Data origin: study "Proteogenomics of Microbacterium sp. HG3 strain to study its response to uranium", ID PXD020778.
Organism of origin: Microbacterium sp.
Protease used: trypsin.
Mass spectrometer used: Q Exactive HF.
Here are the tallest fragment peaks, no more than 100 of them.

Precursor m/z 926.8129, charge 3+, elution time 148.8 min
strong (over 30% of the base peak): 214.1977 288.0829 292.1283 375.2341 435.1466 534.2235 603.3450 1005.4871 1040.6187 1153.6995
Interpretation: DGDFVVTLGC[+57.0215]GNVYQIIPQVLDSLR
Conf.: 90%
Other possibilities: nothing close
Mods: carbamidomethylation on C10
Elemental formula: C123H196N32O39S
Theoretical neutral mass: 2777.4058 Da
Intensity explained: 88%
From protein: UDP-N-acetylmuramate--L-alanine ligase (murC, A0AAD3X627)
Precursor neutral mass: 2777.417 Da
Stretches of unproven order: D1-D3, V6-Q15, I17-V20, L21-D22, S23-R25
Ions assigned:
b3	288.0829
int. YQ	292.1283
y3	375.2341
b4	435.1466
b5	534.2235
y5	603.3450
y9	1040.6187
y10	1153.6995